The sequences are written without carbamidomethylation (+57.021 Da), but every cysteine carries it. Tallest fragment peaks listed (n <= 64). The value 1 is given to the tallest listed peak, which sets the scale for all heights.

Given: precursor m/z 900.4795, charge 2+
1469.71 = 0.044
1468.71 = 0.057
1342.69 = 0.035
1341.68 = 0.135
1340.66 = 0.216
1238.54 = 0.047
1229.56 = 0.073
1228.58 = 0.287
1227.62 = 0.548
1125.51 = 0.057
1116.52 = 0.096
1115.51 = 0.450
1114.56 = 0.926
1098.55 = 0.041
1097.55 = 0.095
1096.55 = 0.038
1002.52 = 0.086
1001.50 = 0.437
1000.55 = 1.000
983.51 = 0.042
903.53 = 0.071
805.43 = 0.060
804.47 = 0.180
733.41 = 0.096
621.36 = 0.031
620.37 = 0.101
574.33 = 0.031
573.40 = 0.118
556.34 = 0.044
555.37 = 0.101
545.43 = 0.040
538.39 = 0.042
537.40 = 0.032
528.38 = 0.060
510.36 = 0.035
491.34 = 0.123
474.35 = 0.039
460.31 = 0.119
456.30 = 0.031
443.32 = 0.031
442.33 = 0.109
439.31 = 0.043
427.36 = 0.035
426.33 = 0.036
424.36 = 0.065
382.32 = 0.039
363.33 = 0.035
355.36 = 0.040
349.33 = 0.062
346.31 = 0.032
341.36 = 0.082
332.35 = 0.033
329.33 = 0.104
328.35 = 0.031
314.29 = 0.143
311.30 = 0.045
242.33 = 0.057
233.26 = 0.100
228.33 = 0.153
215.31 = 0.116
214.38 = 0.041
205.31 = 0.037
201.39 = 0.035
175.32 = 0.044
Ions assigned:
175.32  y1
363.33  y3
491.34  y4
620.37  y5
733.41  y6
804.47  y7
903.53  y8
1000.55  y9
1114.56  y10
1227.62  y11
1340.66  y12
1468.71  y13
233.26  b2
332.35  b3
460.31  b4
573.40  b5
346.31  y3-NH3
474.35  y4-NH3
983.51  y9-NH3
1096.55  y10-H2O
1097.55  y10-NH3
314.29  b3-H2O
442.33  b4-H2O
555.37  b5-H2O
205.31  a2
545.43  a5
574.33  b5 M+1
621.36  y5 M+1
805.43  y7 M+1
1001.50  y9 M+1
1098.55  y10-NH3 M+1
1115.51  y10 M+1
1228.58  y11 M+1
1341.68  y12 M+1
1469.71  y13 M+1
Possible sequences: {"MTVQLINPVAIEQGMR": "99%"}
Mods: none
Chemical formula: C77H134N22O23S2
Calculated monoisotopic mass: 1798.9434 Da
Bond coverage: 13 of 15
From protein: Elongation factor Tu (tuf, Q118Z2)
Location: 374-389
Taxon: Trichodesmium erythraeum
Observed mass: 1798.944 Da

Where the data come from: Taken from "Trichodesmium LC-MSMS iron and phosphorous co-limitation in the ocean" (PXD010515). In terms of species, the sample is from Trichodesmium erythraeum IMS101. The sample: strain: IMS101. The protein sample was treated with trypsin for digestion. The instrument in this experiment was Orbitrap Fusion. Expect fragment mass errors of up to 0.5 m/z.